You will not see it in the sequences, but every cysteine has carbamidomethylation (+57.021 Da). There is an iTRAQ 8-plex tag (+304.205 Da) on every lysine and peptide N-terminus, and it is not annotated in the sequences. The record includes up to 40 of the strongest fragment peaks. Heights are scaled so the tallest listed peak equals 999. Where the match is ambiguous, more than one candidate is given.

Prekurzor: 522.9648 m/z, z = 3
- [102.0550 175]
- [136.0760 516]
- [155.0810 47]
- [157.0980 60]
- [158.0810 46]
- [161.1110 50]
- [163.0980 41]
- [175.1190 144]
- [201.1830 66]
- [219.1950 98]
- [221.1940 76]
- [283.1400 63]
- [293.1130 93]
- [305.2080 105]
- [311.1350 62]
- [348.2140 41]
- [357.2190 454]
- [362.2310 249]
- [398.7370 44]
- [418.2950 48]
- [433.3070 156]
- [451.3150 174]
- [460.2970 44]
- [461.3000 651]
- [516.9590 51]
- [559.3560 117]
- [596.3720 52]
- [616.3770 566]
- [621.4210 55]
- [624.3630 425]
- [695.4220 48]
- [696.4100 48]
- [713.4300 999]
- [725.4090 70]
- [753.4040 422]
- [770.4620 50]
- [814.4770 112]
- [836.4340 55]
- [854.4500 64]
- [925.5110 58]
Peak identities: y1 +R at 175.12; y5 at 559.36; y6 +G at 616.38; y7 +P at 713.43; y7²⁺ at 357.22; y8 +T at 814.48; b1 +G at 362.23; b2 +V at 461.30; b3 +Y at 624.36; b4 +E at 753.40; b5 +T at 854.45; y7-H2O at 695.42; y7-NH3 at 696.41; y7-H2O²⁺ at 348.21; y8-H2O²⁺ at 398.74; y9-H2O at 925.51; a2 at 433.31; a3 at 596.37; a4 at 725.41; p-H2O³⁺ at 516.96; internal PG at 155.08; internal YE at 293.11; imm(E) at 102.06; imm(Y) at 136.08
Interpretation: GVYETPGGTLLR - firm, 99%
PTMs: only the fixed ones; Precursor mass error: +0.4 ppm; Intensity explained: 84%; Backbone bonds with an ion: 8 of 11; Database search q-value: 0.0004; Species: Phaeodactylum tricornutum; Order not fixed by the main ion series: G8-L11

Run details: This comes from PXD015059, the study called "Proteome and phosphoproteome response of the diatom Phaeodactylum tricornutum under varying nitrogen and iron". Organism: Phaeodactylum tricornutum. Sample conditions: material: cells. Proteins were cut into peptides with trypsin. The mass spectrometer was LTQ Orbitrap Velos.